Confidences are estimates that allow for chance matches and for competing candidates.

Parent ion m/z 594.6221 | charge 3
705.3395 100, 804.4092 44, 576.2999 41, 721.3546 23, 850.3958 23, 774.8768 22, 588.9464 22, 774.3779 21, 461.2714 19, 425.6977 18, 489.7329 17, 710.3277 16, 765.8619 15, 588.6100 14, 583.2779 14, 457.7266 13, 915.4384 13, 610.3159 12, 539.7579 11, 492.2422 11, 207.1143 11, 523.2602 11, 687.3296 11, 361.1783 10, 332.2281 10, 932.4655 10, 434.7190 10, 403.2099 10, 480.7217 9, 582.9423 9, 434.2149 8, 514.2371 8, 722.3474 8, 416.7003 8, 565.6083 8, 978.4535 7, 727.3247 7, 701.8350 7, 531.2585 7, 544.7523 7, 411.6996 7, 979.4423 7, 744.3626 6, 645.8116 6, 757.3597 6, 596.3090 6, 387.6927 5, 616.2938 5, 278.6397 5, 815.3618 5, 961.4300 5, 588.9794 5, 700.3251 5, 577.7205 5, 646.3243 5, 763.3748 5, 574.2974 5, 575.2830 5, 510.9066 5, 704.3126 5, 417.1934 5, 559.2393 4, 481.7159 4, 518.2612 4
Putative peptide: SFKETQEQVEN(deam)EGKK, near certain
PTMs: deamidation on N11
Monoisotopic mass: 1780.8479 Da
Precursor error: -1.9 ppm
Share of listed intensity explained: 71%
Precursor neutral mass: 1780.844 Da
Order taken from the database: T5-Q6, G13-K15
Identified fragments:
mz,ion
332.2281,y3
461.2714,y4
576.2999,y5
705.3395,y6
804.4092,y7
932.4655,y8
531.2585,y9(2+)
645.8116,y11(2+)
710.3277,y12(2+)
774.3779,y13(2+)
565.6083,y14(3+)
492.2422,b4
721.3546,b6
361.1783,b6(2+)
850.3958,b7
425.6977,b7(2+)
978.4535,b8
489.7329,b8(2+)
687.3296,y6-H2O
915.4384,y8-NH3
457.7266,y8-H2O(2+)
765.8619,y13-NH3(2+)
575.2830,b5-H2O
416.7003,b7-H2O(2+)
417.1934,b7-NH3(2+)
961.4300,b8-NH3
480.7217,b8-H2O(2+)
207.1143,a2
588.6100,parent-H2O(3+)
588.9464,parent-NH3(3+)
774.8768,y13(2+)+i

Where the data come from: Sample organism: Flavobacterium sp. F52. Sample details: strain: DSM2064 (UW101); material: whole cells; medium: minimal A medium with glucose. For digestion, trypsin was used. Data acquired on Orbitrap Fusion.